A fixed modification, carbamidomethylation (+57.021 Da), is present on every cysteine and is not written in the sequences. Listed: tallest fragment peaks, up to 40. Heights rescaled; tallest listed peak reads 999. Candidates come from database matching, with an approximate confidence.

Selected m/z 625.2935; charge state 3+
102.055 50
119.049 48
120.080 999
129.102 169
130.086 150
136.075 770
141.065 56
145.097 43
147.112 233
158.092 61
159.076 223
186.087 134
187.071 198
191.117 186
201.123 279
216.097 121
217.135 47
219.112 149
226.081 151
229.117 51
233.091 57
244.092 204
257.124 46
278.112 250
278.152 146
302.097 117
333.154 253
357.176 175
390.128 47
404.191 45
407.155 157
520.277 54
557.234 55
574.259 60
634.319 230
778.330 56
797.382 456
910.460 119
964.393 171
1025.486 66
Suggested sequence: FANASTADADLYNELMK
Chance of being right: 99%
Monoisotopic mass: 1872.8564 Da; From protein: Major antigen (Bma-lfi-1.2, A0A4E9EQ38); Location: 464-480; Organism: Brugia malayi; Precursor neutral mass: 1872.859 Da; Order not fixed by the main ion series: F1-A2, S5-D8, E14-L15
Interpreted peaks:
  102.055 imm(E)
  120.080 imm(F)
  129.102 y1-H2O
  130.086 y1-NH3
  136.075 imm(Y)
  141.065 int AS-H2O
  147.112 y1
  158.092 int AN-CO
  159.076 int AS
  186.087 int AN
  187.071 int AD
  191.117 a2
  201.123 int DL-CO
  216.097 int NE-CO
  219.112 b2
  226.081 int NE-H2O
  229.117 int DL
  244.092 int NE
  257.124 int ANA
  278.112 int YN
  278.152 y2
  302.097 int DAD
  333.154 b3
  357.176 int NEL
  404.191 b4
  407.155 int YNE
  520.277 y4
  574.259 b6-H2O
  634.319 y5
  778.330 b8
  797.382 y6
  910.460 y7
  964.393 b10
  1025.486 y8

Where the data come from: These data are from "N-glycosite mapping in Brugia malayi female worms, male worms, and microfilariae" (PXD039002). Sample source (organism): Brugia malayi. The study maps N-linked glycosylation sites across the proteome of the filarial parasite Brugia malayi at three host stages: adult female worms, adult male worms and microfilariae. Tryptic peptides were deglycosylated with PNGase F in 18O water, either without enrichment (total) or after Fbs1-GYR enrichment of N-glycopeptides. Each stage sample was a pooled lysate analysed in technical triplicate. Conditions of this sample: material: whole worms; time: adult female; treatment: PNGase F deglycosylation in 18O water; extract: total tryptic peptides (no enrichment). The proteins were cleaved with trypsin. Instrument used: Q Exactive. Fragmentation used: HCD.